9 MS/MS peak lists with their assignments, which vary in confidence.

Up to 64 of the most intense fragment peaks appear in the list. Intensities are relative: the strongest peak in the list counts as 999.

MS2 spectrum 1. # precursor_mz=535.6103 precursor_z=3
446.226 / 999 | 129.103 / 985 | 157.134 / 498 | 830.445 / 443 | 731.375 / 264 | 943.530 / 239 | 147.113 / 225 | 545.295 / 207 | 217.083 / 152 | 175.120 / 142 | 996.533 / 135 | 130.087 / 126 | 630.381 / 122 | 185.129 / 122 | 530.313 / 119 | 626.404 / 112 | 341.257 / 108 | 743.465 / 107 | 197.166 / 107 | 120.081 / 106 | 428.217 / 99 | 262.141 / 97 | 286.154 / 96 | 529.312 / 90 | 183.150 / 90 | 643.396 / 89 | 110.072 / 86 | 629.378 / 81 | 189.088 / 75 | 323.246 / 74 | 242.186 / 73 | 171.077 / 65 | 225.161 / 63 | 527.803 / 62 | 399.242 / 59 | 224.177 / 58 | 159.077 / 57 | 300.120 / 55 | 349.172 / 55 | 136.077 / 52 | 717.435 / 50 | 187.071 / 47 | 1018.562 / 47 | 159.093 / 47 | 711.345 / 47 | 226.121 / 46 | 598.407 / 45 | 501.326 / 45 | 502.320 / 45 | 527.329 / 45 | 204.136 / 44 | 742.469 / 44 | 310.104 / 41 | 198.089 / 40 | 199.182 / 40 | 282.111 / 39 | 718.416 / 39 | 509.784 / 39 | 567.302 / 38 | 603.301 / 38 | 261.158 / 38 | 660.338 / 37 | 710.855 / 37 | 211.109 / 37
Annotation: y1-18 = 129.103, a2 = 157.134, y1 = 147.113, y1-17 = 130.087, b2 = 185.129, y2 = 262.141, y9 = 1018.562, y6 = 718.416, y9^2 = 509.784, y10^2 = 567.302, y12^2 = 660.338, y13^2 = 710.855
Interpretation: ALTDADNSVNKLTN[Deamidated]K
Chance of being right: 35%
Other contenders: ALTDADN[Deamidated]SVNKLTNK 35%; ALTDADNSVN[Deamidated]KLTNK 15%
Same sequence; the site is what is uncertain.
Protein: Laminin subunit alpha-3 (LAMA3, Q16787); Taxon: Homo sapiens; Precursor neutral mass: 1603.809 Da

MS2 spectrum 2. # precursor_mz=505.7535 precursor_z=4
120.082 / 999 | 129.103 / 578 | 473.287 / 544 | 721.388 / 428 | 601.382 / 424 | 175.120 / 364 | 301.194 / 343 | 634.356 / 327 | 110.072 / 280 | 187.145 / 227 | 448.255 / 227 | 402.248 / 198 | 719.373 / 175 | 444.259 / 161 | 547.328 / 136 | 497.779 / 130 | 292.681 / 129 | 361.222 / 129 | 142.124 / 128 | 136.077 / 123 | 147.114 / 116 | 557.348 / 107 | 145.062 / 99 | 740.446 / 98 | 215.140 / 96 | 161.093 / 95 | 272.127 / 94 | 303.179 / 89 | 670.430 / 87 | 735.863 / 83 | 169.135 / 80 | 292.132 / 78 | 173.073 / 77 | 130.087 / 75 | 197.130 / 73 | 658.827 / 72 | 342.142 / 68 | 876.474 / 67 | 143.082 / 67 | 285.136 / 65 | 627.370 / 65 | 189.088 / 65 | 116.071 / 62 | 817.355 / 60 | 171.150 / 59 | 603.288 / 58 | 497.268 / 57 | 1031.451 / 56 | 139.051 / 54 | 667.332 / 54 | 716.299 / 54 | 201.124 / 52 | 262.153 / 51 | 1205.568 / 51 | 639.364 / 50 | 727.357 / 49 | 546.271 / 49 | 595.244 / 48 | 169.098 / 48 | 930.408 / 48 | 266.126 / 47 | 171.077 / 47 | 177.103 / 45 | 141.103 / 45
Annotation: F immonium = 120.082, y4 = 473.287, y5 = 601.382, y1 = 175.120, y5^2 = 301.194, H immonium = 110.072, a2 = 187.145, y3 = 402.248, y5-17^2 = 292.681, b2 = 215.140, int TS-28 = 161.093, int VDG = 272.127, y2 = 303.179, y12^2 = 735.863, b2-18 = 197.130, y7 = 876.474, int FH = 285.136, int TS = 189.088, y11^2 = 667.332, int HQ = 266.126, int TS-18 = 171.077
Interpretation: ITSTFHQDVDGW[Dioxidation]KAVQR
Chance of being right: 85%
Monoisotopic mass: 2018.9810 Da; Protein: Laminin subunit gamma-2 (LAMC2, Q13753); Taxon: Homo sapiens; Precursor neutral mass: 2018.985 Da

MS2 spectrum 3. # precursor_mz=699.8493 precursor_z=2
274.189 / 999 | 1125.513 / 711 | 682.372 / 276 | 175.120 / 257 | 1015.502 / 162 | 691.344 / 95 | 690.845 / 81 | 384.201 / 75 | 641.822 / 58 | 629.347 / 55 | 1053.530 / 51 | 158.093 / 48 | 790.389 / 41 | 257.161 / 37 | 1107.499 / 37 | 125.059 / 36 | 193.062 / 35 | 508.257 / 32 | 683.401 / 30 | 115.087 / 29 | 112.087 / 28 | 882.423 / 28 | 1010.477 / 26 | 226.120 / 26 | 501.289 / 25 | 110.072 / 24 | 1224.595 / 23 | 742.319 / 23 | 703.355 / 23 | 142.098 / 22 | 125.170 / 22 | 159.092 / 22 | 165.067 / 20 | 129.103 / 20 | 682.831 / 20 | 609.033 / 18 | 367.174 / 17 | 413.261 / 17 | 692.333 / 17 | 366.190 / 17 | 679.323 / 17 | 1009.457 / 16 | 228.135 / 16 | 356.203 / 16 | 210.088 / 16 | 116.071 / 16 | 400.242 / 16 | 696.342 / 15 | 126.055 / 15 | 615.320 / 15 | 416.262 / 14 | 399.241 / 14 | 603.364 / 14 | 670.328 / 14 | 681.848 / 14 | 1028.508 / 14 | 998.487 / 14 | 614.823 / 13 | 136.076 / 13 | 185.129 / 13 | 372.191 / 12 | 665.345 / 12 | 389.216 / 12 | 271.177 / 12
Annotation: y2 = 274.189, b9 = 1125.513, y1 = 175.120, y8 = 1015.502, precursor-17^2 = 691.344, precursor-18^2 = 690.845, b3 = 384.201, y1-17 = 158.093, y6 = 790.389, y2-17 = 257.161, b9-18 = 1107.499, y8^2 = 508.257, R-17 immonium = 112.087, b7 = 882.423, b8 = 1010.477, int PQ = 226.120, int PQSWQD = 742.319, y5 = 703.355, W immonium = 159.092, b3-17 = 367.174, b3-18 = 366.190, b6-17 = 679.323, a3 = 356.203, b2-18 = 210.088, b6 = 696.342, y3-17 = 372.191, y3 = 389.216
Interpretation: [Acetyl]-QGRPQSWQDVR
Chance of being right: 85%
Monoisotopic mass: 1397.6800 Da; Protein: Laminin subunit beta-3 (LAMB3, Q13751); Taxon: Homo sapiens; Precursor neutral mass: 1397.684 Da

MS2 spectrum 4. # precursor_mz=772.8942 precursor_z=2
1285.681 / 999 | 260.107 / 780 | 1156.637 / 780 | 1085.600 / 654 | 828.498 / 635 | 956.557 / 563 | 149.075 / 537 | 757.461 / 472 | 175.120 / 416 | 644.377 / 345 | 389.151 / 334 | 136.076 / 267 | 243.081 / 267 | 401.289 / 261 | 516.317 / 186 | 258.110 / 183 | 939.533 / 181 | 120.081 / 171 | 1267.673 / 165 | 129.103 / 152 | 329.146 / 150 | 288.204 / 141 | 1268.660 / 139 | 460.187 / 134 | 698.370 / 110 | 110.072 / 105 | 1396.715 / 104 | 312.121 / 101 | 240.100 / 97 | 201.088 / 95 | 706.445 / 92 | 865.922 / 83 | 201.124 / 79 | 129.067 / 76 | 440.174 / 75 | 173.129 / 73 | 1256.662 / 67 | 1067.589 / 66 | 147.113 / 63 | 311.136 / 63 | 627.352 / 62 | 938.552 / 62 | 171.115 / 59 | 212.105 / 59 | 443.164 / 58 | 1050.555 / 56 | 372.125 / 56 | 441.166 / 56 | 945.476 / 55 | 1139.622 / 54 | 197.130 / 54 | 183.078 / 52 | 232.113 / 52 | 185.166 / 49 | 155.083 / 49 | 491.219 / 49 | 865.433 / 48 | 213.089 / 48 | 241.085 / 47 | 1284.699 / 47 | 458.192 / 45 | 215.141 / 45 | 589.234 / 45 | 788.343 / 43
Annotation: y11 = 1285.681, b2 = 260.107, y10 = 1156.637, y9 = 1085.600, y7 = 828.498, y8 = 956.557, y6 = 757.461, y1 = 175.120, y5 = 644.377, b3 = 389.151, b2-17 = 243.081, y3 = 401.289, y4 = 516.317, int QQ[Deamidated] = 258.110, y8-17 = 939.533, y11-18 = 1267.673, int QQ[Deamidated]A = 329.146, y2 = 288.204, y11-17 = 1268.660, b4 = 460.187, y12-18^2 = 698.370, y12-17 = 1396.715, int Q[Deamidated]A = 201.088, y9-18 = 1067.589, y5-17 = 627.352, y8-18 = 938.552, b4-17 = 443.164, b3-17 = 372.125, y10-17 = 1139.622, a2 = 232.113, int QQ[Deamidated]AE = 458.192, b5 = 589.234
Interpretation: MQQ[Deamidated]AEQALQDILR
Chance of being right: 99%
Monoisotopic mass: 1543.7664 Da; Protein: Laminin subunit gamma-2 (LAMC2, Q13753); Taxon: Homo sapiens; Precursor neutral mass: 1543.774 Da

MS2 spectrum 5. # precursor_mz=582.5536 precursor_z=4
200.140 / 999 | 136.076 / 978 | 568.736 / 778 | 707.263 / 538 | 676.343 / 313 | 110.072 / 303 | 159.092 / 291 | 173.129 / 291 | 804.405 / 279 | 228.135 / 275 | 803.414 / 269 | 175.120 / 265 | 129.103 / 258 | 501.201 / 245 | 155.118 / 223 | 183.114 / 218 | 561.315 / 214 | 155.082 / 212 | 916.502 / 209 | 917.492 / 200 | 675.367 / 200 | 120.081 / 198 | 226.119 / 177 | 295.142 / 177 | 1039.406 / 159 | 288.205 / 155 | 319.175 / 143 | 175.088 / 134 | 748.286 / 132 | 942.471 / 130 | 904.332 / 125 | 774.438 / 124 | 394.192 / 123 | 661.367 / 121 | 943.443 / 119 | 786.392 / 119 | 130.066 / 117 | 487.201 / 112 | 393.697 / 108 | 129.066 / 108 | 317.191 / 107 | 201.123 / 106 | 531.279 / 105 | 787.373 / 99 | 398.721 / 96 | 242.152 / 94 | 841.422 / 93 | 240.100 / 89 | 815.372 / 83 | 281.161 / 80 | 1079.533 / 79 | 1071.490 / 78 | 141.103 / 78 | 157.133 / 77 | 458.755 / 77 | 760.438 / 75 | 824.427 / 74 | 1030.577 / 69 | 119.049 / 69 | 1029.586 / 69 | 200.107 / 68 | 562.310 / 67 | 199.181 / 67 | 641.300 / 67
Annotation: a2 = 200.140, W immonium = 159.092, b2 = 228.135, y7 = 803.414, y1 = 175.120, y5 = 561.315, y8 = 916.502, y3 = 319.175, y7-17 = 786.392, y7-17^2 = 393.697, y5^2 = 281.161, y8^2 = 458.755, y9 = 1029.586, b11-17^2 = 641.300
Interpretation: NLGNWKEEAQQLLQNGK[Carbamidomethyl]SGR
Chance of being right: 40%
Precursor neutral mass: 2326.185 Da

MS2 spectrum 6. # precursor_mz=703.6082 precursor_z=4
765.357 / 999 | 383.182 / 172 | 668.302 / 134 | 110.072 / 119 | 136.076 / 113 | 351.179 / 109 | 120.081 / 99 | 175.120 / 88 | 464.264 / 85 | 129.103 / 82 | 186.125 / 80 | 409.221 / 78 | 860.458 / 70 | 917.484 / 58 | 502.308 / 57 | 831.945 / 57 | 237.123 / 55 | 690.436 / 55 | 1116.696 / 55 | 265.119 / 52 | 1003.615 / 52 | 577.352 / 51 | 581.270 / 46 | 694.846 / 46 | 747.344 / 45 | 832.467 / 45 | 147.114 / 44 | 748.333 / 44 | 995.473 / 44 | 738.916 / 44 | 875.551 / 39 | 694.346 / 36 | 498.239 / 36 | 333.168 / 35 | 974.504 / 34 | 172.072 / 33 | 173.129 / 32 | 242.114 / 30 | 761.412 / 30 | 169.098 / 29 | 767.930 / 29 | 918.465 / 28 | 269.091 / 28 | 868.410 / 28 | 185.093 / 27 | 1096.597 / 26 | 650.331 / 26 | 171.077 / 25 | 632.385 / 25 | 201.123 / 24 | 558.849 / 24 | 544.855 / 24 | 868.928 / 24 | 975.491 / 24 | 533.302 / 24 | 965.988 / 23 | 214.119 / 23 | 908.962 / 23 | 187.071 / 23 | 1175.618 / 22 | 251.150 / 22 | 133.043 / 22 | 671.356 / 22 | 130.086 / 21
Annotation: y7 = 765.357, y7^2 = 383.182, y6 = 668.302, H immonium = 110.072, b3 = 351.179, F immonium = 120.081, y1 = 175.120, b4 = 464.264, a2 = 186.125, y3 = 409.221, b16^2 = 860.458, b17^2 = 917.484, b8^2 = 502.308, b15^2 = 831.945, b6 = 690.436, b9 = 1116.696, b8 = 1003.615, b5 = 577.352, y5 = 581.270, y7-18 = 747.344, y7-17 = 748.333, b13^2 = 738.916, b7 = 875.551, b3-18 = 333.168, b18^2 = 974.504, int GN = 172.072, int IS-28 = 173.129, int PSG = 242.114, int PS = 185.093, y24^4 = 650.331, int IS = 201.123, b9^2 = 558.849, b18-17^2 = 965.988, b2 = 214.119, b17-17^2 = 908.962, int GE = 187.071, int HI = 251.150
Interpretation: NVHILLK[Carbamidomethyl]QISGTDGEGNNVPSGDFSR
Chance of being right: 90%
Monoisotopic mass: 2810.3947 Da; Protein: Laminin subunit alpha-3 (LAMA3, Q16787); Taxon: Homo sapiens; Precursor neutral mass: 2810.404 Da

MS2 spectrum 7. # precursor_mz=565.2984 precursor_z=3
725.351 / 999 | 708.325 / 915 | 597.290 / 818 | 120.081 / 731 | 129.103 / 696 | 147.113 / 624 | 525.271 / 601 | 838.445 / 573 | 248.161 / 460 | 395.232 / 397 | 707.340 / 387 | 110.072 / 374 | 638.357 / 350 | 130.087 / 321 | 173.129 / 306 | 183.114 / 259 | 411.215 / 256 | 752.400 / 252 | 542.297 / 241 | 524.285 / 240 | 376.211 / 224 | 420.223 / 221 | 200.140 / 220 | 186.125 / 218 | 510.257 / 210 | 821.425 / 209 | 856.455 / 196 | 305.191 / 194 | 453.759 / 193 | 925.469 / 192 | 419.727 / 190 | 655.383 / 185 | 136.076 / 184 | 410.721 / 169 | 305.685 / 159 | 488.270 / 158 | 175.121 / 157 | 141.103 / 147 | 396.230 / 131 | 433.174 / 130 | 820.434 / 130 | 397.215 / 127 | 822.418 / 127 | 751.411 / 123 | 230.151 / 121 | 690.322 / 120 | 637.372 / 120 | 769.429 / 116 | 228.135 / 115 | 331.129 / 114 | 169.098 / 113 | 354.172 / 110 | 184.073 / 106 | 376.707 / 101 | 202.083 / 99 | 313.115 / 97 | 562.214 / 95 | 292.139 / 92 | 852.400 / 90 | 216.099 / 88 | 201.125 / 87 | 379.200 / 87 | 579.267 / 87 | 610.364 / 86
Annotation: y6 = 725.351, y6-17 = 708.325, y5 = 597.290, F immonium = 120.081, y1-18 = 129.103, y1 = 147.113, b4-17 = 525.271, y7 = 838.445, y2 = 248.161, y3 = 395.232, y6-18 = 707.340, b5-17 = 638.357, y1-17 = 130.087, int SL-28 = 173.129, int SL-18 = 183.114, b6-17 = 752.400, b4 = 542.297, b4-18 = 524.285, b6-18^2 = 376.211, b7-17^2 = 420.223, a2 = 200.140, y4 = 510.257, b7 = 856.455, y8 = 925.469, y7^2 = 419.727, b5 = 655.383, y7-18^2 = 410.721, b3-17 = 396.230, y7-18 = 820.434, b6-18 = 751.411, y2-18 = 230.151, b5-18 = 637.372, b6 = 769.429, b2 = 228.135, int QSD = 331.129, y6-18^2 = 354.172, int NS-18 = 184.073, b6-17^2 = 376.707, int NS = 202.083, int QSD-18 = 313.115, int QS = 216.099, int SL = 201.125
Interpretation: QVK[Carbamidomethyl]EINSLQSDFTK
Chance of being right: 70%
Precursor neutral mass: 1692.873 Da

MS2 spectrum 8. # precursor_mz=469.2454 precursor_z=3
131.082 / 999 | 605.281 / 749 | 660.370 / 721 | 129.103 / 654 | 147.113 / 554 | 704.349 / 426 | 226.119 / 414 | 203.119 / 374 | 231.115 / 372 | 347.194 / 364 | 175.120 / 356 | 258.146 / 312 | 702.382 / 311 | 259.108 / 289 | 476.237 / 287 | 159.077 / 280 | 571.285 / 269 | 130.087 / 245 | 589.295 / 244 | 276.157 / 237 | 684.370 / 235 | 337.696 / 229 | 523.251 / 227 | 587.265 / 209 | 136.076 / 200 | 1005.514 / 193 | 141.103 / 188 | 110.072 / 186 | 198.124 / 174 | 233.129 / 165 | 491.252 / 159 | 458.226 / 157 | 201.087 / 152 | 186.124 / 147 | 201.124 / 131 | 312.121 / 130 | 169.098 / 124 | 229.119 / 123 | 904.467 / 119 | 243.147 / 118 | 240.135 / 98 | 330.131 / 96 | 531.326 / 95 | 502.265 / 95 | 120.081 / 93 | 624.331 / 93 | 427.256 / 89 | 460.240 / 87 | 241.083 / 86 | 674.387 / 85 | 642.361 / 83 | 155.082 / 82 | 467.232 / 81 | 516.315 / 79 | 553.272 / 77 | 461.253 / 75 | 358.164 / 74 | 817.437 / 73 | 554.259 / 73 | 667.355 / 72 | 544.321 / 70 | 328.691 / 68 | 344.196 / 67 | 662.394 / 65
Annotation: a2 = 131.082, y5 = 605.281, y1-18 = 129.103, y1 = 147.113, y6 = 704.349, y3 = 347.194, y2-18 = 258.146, b7 = 702.382, y4 = 476.237, b2 = 159.077, b6-18 = 571.285, y1-17 = 130.087, b6 = 589.295, y2 = 276.157, b7-18 = 684.370, y5-18 = 587.265, y9 = 1005.514, y4-18 = 458.226, int EA = 201.087, int SL = 201.124, int EEA-18 = 312.121, int VE = 229.119, y8 = 904.467, int GK[Carbamidomethyl] = 243.147, int EEA = 330.131, b5 = 502.265, y11^2 = 624.331, a7 = 674.387, int VEE = 358.164, y7 = 817.437, int GK[Carbamidomethyl]T = 344.196
Interpretation: SAGK[Carbamidomethyl]TSLVEEAEK
Chance of being right: 70%
Precursor neutral mass: 1404.714 Da

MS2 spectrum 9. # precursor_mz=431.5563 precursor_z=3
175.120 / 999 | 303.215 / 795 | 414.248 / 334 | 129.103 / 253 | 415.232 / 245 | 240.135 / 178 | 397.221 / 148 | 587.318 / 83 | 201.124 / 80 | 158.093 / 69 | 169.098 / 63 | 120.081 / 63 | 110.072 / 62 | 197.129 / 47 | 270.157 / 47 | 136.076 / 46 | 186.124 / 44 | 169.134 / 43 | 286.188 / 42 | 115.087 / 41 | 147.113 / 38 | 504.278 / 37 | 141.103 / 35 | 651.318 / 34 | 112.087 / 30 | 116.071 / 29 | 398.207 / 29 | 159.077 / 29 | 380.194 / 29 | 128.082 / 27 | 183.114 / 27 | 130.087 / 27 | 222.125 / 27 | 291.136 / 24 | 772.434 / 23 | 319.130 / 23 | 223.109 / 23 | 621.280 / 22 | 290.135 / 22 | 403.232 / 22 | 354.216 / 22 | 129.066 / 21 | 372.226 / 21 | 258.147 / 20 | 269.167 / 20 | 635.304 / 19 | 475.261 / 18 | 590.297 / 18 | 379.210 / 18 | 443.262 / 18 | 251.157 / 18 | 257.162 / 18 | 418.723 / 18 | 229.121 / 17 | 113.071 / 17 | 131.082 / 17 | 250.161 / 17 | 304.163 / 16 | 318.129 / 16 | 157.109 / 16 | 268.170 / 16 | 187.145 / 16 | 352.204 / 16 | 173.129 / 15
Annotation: y1 = 175.120, y5-64 = 587.318, a2 = 201.124, y1-17 = 158.093, y4 = 504.278, y5 = 651.318, R-17 immonium = 112.087, y6-64 = 772.434, y3 = 403.232, y7^2 = 475.261, y9^2 = 590.297, y7-64^2 = 443.262, y6^2 = 418.723, b2 = 229.121, y2 = 304.163, y1-18 = 157.109
Interpretation: LDDLK[Carbamidomethyl]M[Oxidation]TVER
Chance of being right: 75%
Precursor neutral mass: 1291.647 Da

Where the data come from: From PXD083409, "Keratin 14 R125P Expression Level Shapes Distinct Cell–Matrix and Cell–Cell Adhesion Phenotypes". In terms of species, the sample is from Homo sapiens. Cells grown 72 h, crosslinked with DTBP, lysed in RIPA, cell bodies washed off, adhesion complexes scraped, acetone-precipitated, in-gel trypsin digested; nanoLC-MS/MS (UltiMate 3000, Q Exactive HF, 60 min gradient), Mascot/Scaffold spectral counting. The proteins underwent trypsin digestion. Instrument | Q Exactive HF.